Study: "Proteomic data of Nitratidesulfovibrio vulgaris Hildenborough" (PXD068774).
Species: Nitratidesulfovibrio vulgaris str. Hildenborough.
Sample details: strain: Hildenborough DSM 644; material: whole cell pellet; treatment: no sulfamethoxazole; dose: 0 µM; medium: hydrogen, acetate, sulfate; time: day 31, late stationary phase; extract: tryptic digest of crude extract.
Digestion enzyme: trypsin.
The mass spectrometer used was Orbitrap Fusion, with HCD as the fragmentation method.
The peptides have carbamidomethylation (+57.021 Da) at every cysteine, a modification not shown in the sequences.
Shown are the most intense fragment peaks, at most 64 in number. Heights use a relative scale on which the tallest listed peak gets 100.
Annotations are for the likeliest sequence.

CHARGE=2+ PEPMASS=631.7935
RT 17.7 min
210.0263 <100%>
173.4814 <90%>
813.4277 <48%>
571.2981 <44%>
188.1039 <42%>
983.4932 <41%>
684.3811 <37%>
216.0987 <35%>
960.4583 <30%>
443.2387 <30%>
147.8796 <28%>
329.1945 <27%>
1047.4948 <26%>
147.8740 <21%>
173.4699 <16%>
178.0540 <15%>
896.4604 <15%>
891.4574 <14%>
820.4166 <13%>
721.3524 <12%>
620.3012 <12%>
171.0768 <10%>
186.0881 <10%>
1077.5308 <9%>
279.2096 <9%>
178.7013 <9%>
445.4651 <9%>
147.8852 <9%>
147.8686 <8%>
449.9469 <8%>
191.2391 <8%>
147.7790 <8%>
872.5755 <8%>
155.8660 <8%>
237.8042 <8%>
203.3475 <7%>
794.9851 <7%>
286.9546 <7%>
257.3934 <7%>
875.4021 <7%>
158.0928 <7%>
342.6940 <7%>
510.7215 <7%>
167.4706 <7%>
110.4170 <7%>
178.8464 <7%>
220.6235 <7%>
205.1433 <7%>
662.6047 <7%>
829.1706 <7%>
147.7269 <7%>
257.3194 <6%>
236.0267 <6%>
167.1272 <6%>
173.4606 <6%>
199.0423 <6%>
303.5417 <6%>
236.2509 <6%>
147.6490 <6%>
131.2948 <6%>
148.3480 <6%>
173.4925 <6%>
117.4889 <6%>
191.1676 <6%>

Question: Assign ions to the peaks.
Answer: 158.0928 (y1-NH3), 188.1039 (a2), 216.0987 (b2), 329.1945 (y3), 342.6940 (y6++), 443.2387 (y4), 571.2981 (y5), 684.3811 (y6), 813.4277 (y7), 896.4604 (y8-CH4SO), 960.4583 (y8), 983.4932 (y9-CH4SO), 1047.4948 (y9)

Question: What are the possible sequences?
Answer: NTSM[+15.9949]EIQNGPR
Estimated probability: 99%
Other candidates: none found

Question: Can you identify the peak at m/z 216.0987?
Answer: The ion b2 gives the peak at m/z 216.0987; it corresponds to the first 2 residues (NT), charge 1+.

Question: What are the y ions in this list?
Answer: y3, y4, y5, y6, y7, y8 and y9.

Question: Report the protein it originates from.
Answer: Nitrate reductase, gamma subunit, putative (DVU_1290, Q72CJ3), residues 103 to 113.